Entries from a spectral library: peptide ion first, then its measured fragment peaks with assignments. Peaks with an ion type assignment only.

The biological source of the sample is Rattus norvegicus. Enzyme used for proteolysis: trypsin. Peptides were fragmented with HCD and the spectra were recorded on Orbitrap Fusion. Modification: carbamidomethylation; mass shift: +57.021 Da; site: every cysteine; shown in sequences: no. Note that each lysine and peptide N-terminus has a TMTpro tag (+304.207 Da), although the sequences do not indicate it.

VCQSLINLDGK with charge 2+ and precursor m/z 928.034
228.134 265 (int(IN))
289.096 1201 (int(CQ))
305.214 5161 (intact tag)
358.118 427 (int(CQS-H2O))
376.129 496 (int(CQS))
376.288 3964 (a1)
404.283 7642 (b1)
451.320 2262 (y1)
489.213 296 (int(CQSL))
508.341 9999 (y2)
536.319 633 (a2)
564.313 2508 (b2)
623.368 3230 (y3)
664.377 880 (a3)
692.371 2219 (b3)
736.452 1428 (y4)
751.408 605 (a4)
761.393 870 (b4-H2O)
779.404 3811 (b4)
833.469 378 (y5-NH3)
850.495 3222 (y5)
864.492 994 (a5)
874.477 874 (b5-H2O)
892.487 3222 (b5)
963.579 1505 (y6)
977.576 348 (a6)
1005.571 1825 (b6)
1076.665 341 (y7)
1119.614 737 (b7)
1163.693 597 (y8)
1164.698 614 (y8 iso1)
1232.699 308 (b8)
1347.724 763 (b9)
Assignment confidence: 0.99